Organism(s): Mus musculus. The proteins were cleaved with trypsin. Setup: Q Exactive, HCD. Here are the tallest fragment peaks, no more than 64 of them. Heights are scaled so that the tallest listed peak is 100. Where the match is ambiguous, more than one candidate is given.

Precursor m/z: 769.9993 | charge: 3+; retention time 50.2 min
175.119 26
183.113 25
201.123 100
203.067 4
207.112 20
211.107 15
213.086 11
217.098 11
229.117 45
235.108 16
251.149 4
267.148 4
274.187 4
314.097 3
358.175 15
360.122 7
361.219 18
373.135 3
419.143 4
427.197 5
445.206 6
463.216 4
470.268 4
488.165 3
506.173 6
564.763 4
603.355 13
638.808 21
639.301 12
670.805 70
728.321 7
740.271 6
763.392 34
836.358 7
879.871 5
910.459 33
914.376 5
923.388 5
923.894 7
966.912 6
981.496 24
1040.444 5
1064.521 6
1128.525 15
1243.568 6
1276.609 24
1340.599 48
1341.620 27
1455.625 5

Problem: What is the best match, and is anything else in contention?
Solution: EVFSSSDTDPDM[Oxidation]AFC[Carbamidomethyl]K[GG]SVR
ID confidence: 99%

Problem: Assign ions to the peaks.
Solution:
201.123: a2+
670.805: y10++
1340.599: y10+
229.117: b2+
763.392: y5+
910.459: y6+
175.119: y1+
1276.609: y10-CH4SO+
981.496: y7+
638.808: y10-CH4SO++
207.112: internal FS-CO
361.219: y3+
235.108: internal FS
211.107: b2-H2O+
358.175: b3-H2O+
1128.525: y8+
603.355: y4+
213.086: internal DP
217.098: internal FS-H2O
836.358: y13++
360.122: internal PDM[Oxidation]
728.321: y11++
923.894: y15++ iso1
966.912: y16++
445.206: b4-H2O+
1243.568: y9+
1064.521: y8-CH4SO+
914.376: y15-H2O++
879.871: y14++
1040.444: y17++
1455.625: y11+
923.388: y15++
203.067: internal SD
274.187: y2+
419.143: internal SDTD
564.763: y8++
463.216: b4+

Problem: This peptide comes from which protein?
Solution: Multifunctional procollagen lysine hydroxylase and glycosyltransferase LH3 (Plod3, Q9R0E1), residues 483 to 501.